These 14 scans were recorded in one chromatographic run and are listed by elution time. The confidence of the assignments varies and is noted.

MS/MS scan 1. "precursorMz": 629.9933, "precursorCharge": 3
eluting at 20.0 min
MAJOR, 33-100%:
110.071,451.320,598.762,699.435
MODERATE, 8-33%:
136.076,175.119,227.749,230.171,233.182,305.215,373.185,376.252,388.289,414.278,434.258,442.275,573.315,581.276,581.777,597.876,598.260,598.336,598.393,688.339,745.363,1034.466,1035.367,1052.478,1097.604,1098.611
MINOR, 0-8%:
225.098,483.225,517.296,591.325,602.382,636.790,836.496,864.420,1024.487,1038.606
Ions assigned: 110.071: imm H; 451.320: y1; 699.435: y3; 598.393: y2; 442.275: b1; 688.339: b3; 305.215: cleaved tag; 136.076: imm Y; 573.315: b2; 414.278: a1; 745.363: b4; 1052.478: b7; 1034.466: b7-H2O; 373.185: b4++; 836.496: y4; 483.225: b6++; 225.098: internal SH; 636.790: b9-H2O++; 1024.487: a7
Possible identities:
  (tmtpro)-HMN(deam)GYGSHTFK(tmtpro) | 0.99
Chemical formula: C72[13C]14H128N18[15N]4O23S
Order not fixed by the main ion series: Y5-G6

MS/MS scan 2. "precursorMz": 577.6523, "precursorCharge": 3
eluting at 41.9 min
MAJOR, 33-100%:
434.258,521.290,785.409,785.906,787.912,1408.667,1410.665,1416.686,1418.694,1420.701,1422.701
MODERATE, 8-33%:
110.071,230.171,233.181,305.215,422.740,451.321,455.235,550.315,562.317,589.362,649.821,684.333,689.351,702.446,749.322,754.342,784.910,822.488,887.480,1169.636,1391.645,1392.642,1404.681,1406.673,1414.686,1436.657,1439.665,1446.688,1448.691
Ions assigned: 434.258: b1; 451.321: y1; 562.317: b2; 305.215: cleaved tag; 887.480: b5; 422.740: y4++; 1169.636: y7
Possible identities:
  (tmtpro)-EQPLDEELK(tmtpro) with a sodium ion in place of a proton (+21.982 Da) (unlocalised) | 0.40
  something else | 0.60

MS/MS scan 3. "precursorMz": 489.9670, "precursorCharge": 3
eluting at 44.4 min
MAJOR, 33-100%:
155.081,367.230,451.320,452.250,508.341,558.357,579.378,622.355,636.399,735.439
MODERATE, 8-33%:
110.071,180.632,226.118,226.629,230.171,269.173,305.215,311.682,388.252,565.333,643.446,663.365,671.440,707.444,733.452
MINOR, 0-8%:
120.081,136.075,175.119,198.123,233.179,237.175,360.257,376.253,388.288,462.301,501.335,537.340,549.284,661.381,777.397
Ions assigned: 636.399: y4; 622.355: b3; 452.250: b1; 508.341: y2; 155.081: internal PG; 558.357: b3-CH4SO; 367.230: y5++; 735.439: b4; 579.378: y3; 451.320: y1; 733.452: y5; 707.444: a4; 305.215: cleaved tag; 671.440: b4-CH4SO; 226.118: internal PGA; 565.333: b2; 501.335: b2-CH4SO; 537.340: a2
Possible identities:
  (tmtpro)-M(ox)IGLPGAGK(tmtpro) | 0.99
Chemical formula: C53[13C]14H116N12[15N]4O17S
Order not fixed by the main ion series: none

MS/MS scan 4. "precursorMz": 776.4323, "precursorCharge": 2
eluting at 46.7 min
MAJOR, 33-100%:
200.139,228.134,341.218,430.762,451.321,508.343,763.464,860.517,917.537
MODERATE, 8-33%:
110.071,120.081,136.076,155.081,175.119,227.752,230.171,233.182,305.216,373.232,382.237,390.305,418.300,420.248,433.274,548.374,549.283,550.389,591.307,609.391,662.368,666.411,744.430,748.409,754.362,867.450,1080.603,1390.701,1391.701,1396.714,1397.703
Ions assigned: 228.134: b2; 763.464: y5; 200.139: a2; 430.762: y6++; 341.218: b3; 860.517: y6; 917.537: y7; 508.343: y2; 451.321: y1; 305.216: cleaved tag; 666.411: y4; 609.391: y3; 155.081: internal GP; 1080.603: y8; 136.076: imm Y
Possible identities:
  NILMYGPPGTGK(tmtpro) | 0.99
Chemical formula: C64[13C]7H115N15[15N]2O19S
Order not fixed by the main ion series: N1-I2

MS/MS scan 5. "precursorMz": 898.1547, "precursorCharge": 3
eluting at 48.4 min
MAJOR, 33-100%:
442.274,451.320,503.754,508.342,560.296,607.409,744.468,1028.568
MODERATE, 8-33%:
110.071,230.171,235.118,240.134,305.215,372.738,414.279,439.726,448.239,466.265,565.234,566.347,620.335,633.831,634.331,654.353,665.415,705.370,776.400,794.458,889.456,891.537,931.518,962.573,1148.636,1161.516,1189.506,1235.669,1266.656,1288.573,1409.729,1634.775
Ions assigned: 442.274: b1; 451.320: y1; 1028.568: y6; 503.754: b6++; 560.296: b7++; 235.118: internal PH; 794.458: y4; 110.071: imm H; 665.415: y3; 634.331: b8++ 13C; 414.279: a1; 566.347: y2; 633.831: b8++; 654.353: b3; 305.215: cleaved tag; 931.518: y5; 439.726: b5++; 466.265: y5++; 1266.656: b8; 565.234: internal PDSHQ
Possible identities:
  (tmtpro)-HPDSHQLFIGNLPHEVDK(tmtpro) via the M+1 peak | 0.70
  (tmtpro)-HPDSHQLFIGN(deam)LPHEVDK(tmtpro) | 0.25
The 1 Da shift has two readings: isotope or deamidation.

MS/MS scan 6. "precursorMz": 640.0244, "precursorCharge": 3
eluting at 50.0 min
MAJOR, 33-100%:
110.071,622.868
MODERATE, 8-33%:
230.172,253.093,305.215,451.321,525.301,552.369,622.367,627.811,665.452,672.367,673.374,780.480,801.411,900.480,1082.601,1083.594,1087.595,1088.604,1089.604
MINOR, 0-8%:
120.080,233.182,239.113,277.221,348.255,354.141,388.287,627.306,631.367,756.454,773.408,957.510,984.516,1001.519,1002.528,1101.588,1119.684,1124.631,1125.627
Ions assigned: 110.071: imm H; 801.411: b4; 451.321: y1; 552.369: y2; 305.215: cleaved tag; 665.452: y3; 780.480: y4; 525.301: b2; 900.480: b5; 672.367: b3; 120.080: imm F; 354.141: internal THD; 627.306: b8++; 1001.519: b6
Possible identities:
  (tmtpro)-GYFEVTHDITK(tmtpro) | 0.99
Chemical formula: C76[13C]14H138N16[15N]4O25
Order not fixed by the main ion series: G1-Y2

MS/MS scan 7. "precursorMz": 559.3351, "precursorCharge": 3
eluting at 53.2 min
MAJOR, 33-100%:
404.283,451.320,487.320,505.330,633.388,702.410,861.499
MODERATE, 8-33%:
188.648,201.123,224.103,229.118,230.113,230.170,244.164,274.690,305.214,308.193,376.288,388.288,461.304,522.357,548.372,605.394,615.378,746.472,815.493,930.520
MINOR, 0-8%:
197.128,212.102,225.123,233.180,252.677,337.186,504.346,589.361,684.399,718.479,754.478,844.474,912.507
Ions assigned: 633.388: b3; 702.410: y4; 404.283: b1; 505.330: b2; 861.499: b5; 451.320: y1; 487.320: b2-H2O; 605.394: y3; 305.214: cleaved tag; 201.123: internal LD-CO; 815.493: y5; 376.288: a1; 930.520: y6; 615.378: b3-H2O; 548.372: y2; 274.690: y2++; 229.118: internal LD; 746.472: b4; 230.113: internal TQ; 212.102: internal TQ-H2O; 844.474: b5-NH3; 912.507: y6-H2O; 684.399: y4-H2O; 718.479: a4
Possible identities:
  (tmtpro)-VTQLDLD(-h2o)GPK(tmtpro) | 0.90
Chemical formula: C63[13C]14H128N14[15N]4O22
Order not fixed by the main ion series: none

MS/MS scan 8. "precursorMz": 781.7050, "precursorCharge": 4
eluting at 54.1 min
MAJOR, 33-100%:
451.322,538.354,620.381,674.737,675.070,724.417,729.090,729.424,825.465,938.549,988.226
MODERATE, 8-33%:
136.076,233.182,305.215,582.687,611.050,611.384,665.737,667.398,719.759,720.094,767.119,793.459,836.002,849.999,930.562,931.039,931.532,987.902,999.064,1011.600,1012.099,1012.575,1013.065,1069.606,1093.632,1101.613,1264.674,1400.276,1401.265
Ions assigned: 825.465: y5; 724.417: y4; 675.070: b9+++ 13C; 729.424: b10+++ 13C; 538.354: y2; 674.737: b9+++; 729.090: b10+++; 620.381: b8+++; 451.322: y1; 938.549: y6; 582.687: b7+++; 667.398: y3; 1101.613: y7; 1012.099: b9++ 13C; 305.215: cleaved tag; 1264.674: y8; 1011.600: b9++; 136.076: imm Y
Possible identities:
  (tmtpro)-MK(tmtpro)ETQK(tmtpro)SIYYITGESK(tmtpro) via the M+1 peak | 0.95
Chemical formula: C116[13C]28H236N24[15N]8O40S
Order not fixed by the main ion series: M1-S7

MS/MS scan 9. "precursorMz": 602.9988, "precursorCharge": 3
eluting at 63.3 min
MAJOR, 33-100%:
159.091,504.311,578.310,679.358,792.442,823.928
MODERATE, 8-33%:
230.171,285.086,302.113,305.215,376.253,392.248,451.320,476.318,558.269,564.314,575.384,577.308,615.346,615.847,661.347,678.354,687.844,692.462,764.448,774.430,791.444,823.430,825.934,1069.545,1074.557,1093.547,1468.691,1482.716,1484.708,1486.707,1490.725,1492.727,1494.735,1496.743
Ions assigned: 159.091: imm W; 679.358: b4; 578.310: b3; 792.442: b5; 661.347: b4-H2O; 615.847: y7++ 13C; 305.215: cleaved tag; 615.346: y7++; 764.448: a5; 774.430: b5-H2O; 451.320: y1; 392.248: b1; 692.462: y3
Possible identities:
  (tmtpro)-SADTLWDIQK(tmtpro), carrying a sodium ion in place of a proton (+21.982 Da) at an undetermined site | 0.90

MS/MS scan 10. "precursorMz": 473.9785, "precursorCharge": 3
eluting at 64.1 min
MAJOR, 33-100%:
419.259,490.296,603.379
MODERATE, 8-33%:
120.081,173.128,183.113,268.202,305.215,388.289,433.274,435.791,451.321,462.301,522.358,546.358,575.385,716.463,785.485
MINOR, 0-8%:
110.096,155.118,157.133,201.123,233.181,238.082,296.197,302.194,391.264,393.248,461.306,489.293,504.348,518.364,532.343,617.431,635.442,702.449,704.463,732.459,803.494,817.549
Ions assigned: 490.296: b2; 603.379: b3; 419.259: b1; 522.358: y2; 305.215: cleaved tag; 451.321: y1; 462.301: a2; 785.485: b5; 575.385: a3; 183.113: internal LS(-h2o); 716.463: b4; 704.463: y4; 504.348: y2-H2O; 155.118: internal LS(-h2o)-CO; 817.549: y5; 296.197: internal LLS(-h2o); 617.431: y3-H2O; 635.442: y3; 391.264: a1
Possible identities:
  (tmtpro)-NALLS(-h2o)LAK(tmtpro) | 0.90
Chemical formula: C53[13C]14H116N12[15N]4O16
Order not fixed by the main ion series: none

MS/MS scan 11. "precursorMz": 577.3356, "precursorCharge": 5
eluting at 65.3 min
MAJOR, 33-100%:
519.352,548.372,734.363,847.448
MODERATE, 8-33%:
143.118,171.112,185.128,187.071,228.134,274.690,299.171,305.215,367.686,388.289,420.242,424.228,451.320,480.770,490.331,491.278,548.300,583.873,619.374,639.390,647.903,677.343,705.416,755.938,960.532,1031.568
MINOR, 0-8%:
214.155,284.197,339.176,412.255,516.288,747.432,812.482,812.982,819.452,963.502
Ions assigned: 734.363: b5; 548.372: y2; 847.448: b6; 519.352: y4++; 274.690: y2++; 548.300: b3; 451.320: y1; 755.938: y8++; 305.215: cleaved tag; 228.134: internal VQ; 299.171: internal AVQ; 583.873: y5++; 677.343: b4; 491.278: b2; 705.416: y7++; 490.331: internal GK(tmtpro); 143.118: internal GL-CO; 420.242: b1; 1031.568: b8; 185.128: internal LA; 619.374: internal EGK(tmtpro); 639.390: y6-NH3++; 960.532: b7; 187.071: internal GE; 171.112: internal GL; 647.903: y6++; 812.982: y9++ 13C; 412.255: internal LAVQ; 819.452: a6; 747.432: y8-NH3++; 284.197: internal GLL; 812.482: y9++
Possible identities:
  (tmtpro)-DAGEGLLAVQITDQEGK(tmtpro)PK(tmtpro) via the M+1 peak | 0.99
Chemical formula: C108[13C]21H216N26[15N]6O40
Order not fixed by the main ion series: V9-Q10, G16-K17

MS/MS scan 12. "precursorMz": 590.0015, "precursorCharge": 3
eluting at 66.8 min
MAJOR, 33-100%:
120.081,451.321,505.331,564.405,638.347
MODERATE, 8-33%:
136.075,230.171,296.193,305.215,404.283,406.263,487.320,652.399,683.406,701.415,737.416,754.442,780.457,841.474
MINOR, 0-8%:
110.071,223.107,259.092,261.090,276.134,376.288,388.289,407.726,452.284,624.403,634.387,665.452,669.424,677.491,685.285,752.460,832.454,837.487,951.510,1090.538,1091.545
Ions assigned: 120.081: imm F; 451.321: y1; 505.331: b2; 136.075: imm Y; 780.457: b4; 652.399: b3; 404.283: b1; 737.416: y4-NH3; 487.320: b2-H2O; 296.193: y3++; 754.442: y4; 305.215: cleaved tag; 841.474: y5; 624.403: a3; 634.387: b3-H2O; 376.288: a1; 752.460: a4; 276.134: internal FQ
Possible identities:
  (tmtpro)-VTFQFSYGT(-h2o)K(tmtpro) | 0.85
  something else | 0.15
Chemical formula: C72[13C]14H128N14[15N]4O21
Order not fixed by the main ion series: G8-T9

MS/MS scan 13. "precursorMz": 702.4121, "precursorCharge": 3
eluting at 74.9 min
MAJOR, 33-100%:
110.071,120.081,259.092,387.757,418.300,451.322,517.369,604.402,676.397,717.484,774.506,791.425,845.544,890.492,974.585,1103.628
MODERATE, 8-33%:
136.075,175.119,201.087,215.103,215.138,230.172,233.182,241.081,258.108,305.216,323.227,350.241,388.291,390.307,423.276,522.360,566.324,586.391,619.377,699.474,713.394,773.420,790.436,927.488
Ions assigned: 604.402: b3; 774.506: b5; 1103.628: b8; 845.544: b6; 717.484: b4; 517.369: b2; 676.397: y4-NH3; 418.300: b1; 974.585: b7; 451.322: y1; 259.092: internal EE; 305.216: cleaved tag; 586.391: b3-H2O; 699.474: b4-H2O; 201.087: internal AE; 241.081: internal EE-H2O; 258.108: internal GAE; 566.324: y8++; 522.360: y2; 790.436: y5; 619.377: y3-NH3; 390.307: a1; 773.420: y5-NH3
Possible identities:
  (tmtpro)-LVSIGAEEIVD(-h2o)GNAK(tmtpro) | 0.90
Chemical formula: C81[13C]14H159N19[15N]4O29
Order not fixed by the main ion series: I9-V10, D11-N13

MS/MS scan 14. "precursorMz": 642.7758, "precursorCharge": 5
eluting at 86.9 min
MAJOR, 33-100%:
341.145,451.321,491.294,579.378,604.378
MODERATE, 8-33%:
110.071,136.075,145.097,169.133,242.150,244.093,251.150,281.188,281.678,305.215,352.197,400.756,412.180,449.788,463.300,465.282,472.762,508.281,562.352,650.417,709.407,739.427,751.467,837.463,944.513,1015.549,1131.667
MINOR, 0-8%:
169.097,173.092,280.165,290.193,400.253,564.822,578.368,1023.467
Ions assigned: 604.378: b2; 451.321: y1; 491.294: b1; 341.145: internal PAGD; 579.378: y2; 1015.549: b7; 562.352: y2-NH3; 650.417: y3; 751.467: y4; 944.513: b6; 145.097: internal TA-CO; 110.071: imm H; 465.282: internal ITIH; 463.300: a1; 242.150: internal LQ; 1131.667: y8; 305.215: cleaved tag; 352.197: internal TIH; 244.093: internal AGD; 281.678: y2-NH3++; 251.150: internal IH; 412.180: internal PAGDA; 173.092: internal TA; 169.097: internal PA; 290.193: y2++
Possible identities:
  (tmtpro)-WLPAGDALLQMITIHLPSPVTAQK(tmtpro) via the M+1 peak | 0.90
Chemical formula: C136[13C]14H244N32[15N]4O38S
Order not fixed by the main ion series: P3-D6, L8-L16, P17-V20

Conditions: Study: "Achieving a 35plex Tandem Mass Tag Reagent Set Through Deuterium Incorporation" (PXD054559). Sample: Homo sapiens. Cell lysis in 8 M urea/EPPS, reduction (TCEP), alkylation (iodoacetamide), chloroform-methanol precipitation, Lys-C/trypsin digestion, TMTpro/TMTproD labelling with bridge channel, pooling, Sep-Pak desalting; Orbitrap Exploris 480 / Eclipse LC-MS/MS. Sample details: material: cells. Digestion enzyme: trypsin. Fragmentation | HCD.